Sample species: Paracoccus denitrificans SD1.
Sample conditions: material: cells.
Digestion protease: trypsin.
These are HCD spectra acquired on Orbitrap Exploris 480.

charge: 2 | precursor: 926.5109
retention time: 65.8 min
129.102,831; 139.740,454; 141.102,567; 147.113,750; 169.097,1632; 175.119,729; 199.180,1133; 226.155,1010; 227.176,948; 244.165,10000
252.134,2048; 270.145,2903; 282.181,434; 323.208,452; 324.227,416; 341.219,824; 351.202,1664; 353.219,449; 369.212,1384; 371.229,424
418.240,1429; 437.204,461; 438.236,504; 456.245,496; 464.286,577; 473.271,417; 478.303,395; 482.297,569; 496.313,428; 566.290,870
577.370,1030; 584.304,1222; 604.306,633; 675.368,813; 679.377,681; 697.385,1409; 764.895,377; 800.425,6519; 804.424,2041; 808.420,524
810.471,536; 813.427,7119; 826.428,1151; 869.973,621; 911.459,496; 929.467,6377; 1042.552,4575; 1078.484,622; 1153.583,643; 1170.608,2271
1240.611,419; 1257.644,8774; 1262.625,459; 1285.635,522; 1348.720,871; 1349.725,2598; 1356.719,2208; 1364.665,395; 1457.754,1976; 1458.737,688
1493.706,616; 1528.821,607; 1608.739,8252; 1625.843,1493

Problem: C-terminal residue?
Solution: Arginine, i.e. R.

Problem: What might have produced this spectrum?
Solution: ILPATVSQIEPVADAATR (99%)

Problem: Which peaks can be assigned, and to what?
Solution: 141.10 [int PA-CO], 169.10 [int PA], 175.12 [y1], 199.18 [a2], 227.18 [b2], 252.13 [int PAT-H2O], 270.15 [int PAT], 282.18 [int LPA], 324.23 [b3], 369.21 [int PATV], 418.24 [y4], 456.25 [int PATVS], 478.30 [b5-H2O], 496.31 [b5], 577.37 [b6-H2O], 584.30 [int PATVSQ], 604.31 [y6], 764.90 [y15²⁺], 800.43 [y8], 804.42 [y16-H2O²⁺], 810.47 [b8], 813.43 [y16²⁺], 869.97 [y17²⁺], 911.46 [y9-H2O], 929.47 [y9], 1042.55 [y10], 1153.58 [y11-NH3], 1170.61 [y11], 1240.61 [y12-NH3], 1257.64 [y12], 1356.72 [y13], 1457.75 [y14], 1625.84 [y16]

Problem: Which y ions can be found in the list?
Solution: y1, y4, y6, y8, y9, y10, y11, y12, y13, y14, y15, y16 and y17.

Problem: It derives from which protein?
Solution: Efflux transporter, RND family, MFP subunit (Pden_2654, A1B5E7), residues 241 to 258.

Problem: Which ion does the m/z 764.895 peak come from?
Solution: The ion at m/z 764.895 is y15²⁺, corresponding to the last 15 residues (ATVSQIEPVADAATR), charge 2+.

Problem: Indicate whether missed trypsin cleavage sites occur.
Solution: Zero.